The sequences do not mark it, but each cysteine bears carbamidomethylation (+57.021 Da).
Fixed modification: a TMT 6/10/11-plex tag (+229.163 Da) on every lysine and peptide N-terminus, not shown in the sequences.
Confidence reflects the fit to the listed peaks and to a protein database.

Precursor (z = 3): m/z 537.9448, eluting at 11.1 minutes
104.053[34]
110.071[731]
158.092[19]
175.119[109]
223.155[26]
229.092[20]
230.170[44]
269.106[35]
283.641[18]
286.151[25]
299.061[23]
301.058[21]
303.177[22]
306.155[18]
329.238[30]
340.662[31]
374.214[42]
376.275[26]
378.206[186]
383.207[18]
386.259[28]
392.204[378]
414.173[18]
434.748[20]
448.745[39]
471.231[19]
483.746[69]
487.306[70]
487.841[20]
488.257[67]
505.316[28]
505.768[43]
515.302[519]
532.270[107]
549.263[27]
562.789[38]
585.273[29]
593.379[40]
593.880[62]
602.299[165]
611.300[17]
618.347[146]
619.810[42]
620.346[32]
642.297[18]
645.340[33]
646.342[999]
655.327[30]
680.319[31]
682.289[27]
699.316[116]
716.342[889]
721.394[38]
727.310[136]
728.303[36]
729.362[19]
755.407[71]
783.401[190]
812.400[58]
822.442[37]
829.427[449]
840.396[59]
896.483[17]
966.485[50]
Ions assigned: {"y1": 175.119, "y2": 303.177, "y3": 374.214, "y4": 488.257, "y5": 602.299, "y6": 716.342, "y7": 829.427, "y8": 966.485, "y8 2+": 483.746, "y9 2+": 549.263, "y11 2+": 642.297, "b1": 329.238, "b2": 386.259, "b3": 515.302, "b4": 646.342, "b5": 783.401, "b5 2+": 392.204, "b6": 896.483, "b6 2+": 448.745, "b7 2+": 505.768, "b8 2+": 562.789, "b9 2+": 619.810, "b10 2+": 655.327, "y1-NH3": 158.092, "y2-NH3": 286.151, "y4-NH3": 471.231, "y5-NH3": 585.273, "y6-NH3": 699.316, "y7-NH3": 812.400, "b9-NH3 2+": 611.300, "a3": 487.306, "a4": 618.347, "a5": 755.407, "precursor-NH3 3+": 532.270, "internal NN": 229.092, "internal MH": 269.106, "internal NNNA": 414.173, "M immonium": 104.053, "H immonium": 110.071, "cleaved tag": 230.170}
Hits:
#1 VGEMHINNNAQR 0.99
Modifications: only the fixed ones
Chemical formula: C63[13C]4H111N22[15N]O21S
Share of listed intensity explained: 85%
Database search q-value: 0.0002
Order not fixed by the main ion series: none

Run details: organism=Thermochaetoides thermophila. Experimental condition: strain: CGMCC 3.17990; material: mycelium; medium: CCM medium; time: 3 days growth; temperature: 30, 50 and 55 °C mixed in one TMT set; fraction: 3. Protease: trypsin. Spectra were recorded on Q Exactive Plus using HCD fragmentation.